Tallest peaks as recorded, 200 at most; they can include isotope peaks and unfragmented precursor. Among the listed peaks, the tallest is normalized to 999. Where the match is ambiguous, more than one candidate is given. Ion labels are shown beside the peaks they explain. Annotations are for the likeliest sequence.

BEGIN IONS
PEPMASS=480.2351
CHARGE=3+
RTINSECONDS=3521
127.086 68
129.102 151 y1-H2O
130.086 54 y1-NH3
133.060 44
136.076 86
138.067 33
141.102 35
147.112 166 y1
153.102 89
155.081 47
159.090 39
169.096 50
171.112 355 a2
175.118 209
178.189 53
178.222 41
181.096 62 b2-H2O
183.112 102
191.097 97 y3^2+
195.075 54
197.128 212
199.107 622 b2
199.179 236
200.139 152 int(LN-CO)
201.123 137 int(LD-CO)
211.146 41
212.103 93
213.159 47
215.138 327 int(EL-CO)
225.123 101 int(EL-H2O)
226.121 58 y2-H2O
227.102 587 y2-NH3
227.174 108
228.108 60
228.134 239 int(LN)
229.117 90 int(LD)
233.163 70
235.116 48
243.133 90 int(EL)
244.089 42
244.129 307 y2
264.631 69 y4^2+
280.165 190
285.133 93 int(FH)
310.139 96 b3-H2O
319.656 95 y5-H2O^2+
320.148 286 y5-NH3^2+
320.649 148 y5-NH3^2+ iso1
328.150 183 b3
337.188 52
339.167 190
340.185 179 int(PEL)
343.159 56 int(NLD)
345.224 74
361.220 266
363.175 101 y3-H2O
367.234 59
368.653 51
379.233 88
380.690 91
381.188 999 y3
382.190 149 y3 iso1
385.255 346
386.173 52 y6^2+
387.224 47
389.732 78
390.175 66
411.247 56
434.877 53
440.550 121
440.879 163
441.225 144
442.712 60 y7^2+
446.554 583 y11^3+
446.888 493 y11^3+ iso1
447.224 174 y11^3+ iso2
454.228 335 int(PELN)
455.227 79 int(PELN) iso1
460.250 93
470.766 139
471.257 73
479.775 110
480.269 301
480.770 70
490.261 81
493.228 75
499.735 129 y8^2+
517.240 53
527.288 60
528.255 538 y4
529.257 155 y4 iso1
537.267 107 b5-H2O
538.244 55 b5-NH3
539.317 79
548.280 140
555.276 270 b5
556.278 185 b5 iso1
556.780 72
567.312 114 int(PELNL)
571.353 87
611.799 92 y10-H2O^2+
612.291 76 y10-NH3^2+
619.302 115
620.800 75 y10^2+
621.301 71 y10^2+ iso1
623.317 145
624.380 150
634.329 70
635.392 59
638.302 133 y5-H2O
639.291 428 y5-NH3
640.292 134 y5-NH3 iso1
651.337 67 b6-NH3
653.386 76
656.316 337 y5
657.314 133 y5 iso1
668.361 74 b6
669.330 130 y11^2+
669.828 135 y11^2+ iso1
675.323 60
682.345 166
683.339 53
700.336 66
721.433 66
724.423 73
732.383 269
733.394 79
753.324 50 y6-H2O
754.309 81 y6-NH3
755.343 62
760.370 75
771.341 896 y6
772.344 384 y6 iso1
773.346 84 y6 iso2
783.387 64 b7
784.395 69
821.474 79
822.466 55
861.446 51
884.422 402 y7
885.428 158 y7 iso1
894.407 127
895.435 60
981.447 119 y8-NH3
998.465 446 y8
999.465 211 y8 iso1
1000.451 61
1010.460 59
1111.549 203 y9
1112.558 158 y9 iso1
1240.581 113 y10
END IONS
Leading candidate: TPELNLDQFHD[Dehydrated]K
Estimated probability: 0.90
Other possibilities: none
Modified residues: dehydration on D11
Calculated mass: 1437.6888 Da
Error: -3.7 ppm
Matched intensity: 66%
Bond coverage: 11 of 11
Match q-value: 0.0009
Protein: Calnexin (CANX, P27824)
Location: 171-182
Taxon: Homo sapiens
Order not fixed by the main ion series: none

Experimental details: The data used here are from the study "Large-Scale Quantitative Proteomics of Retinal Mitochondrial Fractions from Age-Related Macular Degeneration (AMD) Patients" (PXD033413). The sample analysed here came from Homo sapiens. Recorded for this sample: material: retinal pigment epithelium, organelle-enriched fraction; clinical group: no AMD (Minnesota Grading System stage 1). Digestion protease: trypsin. Spectra from Orbitrap Fusion Lumos.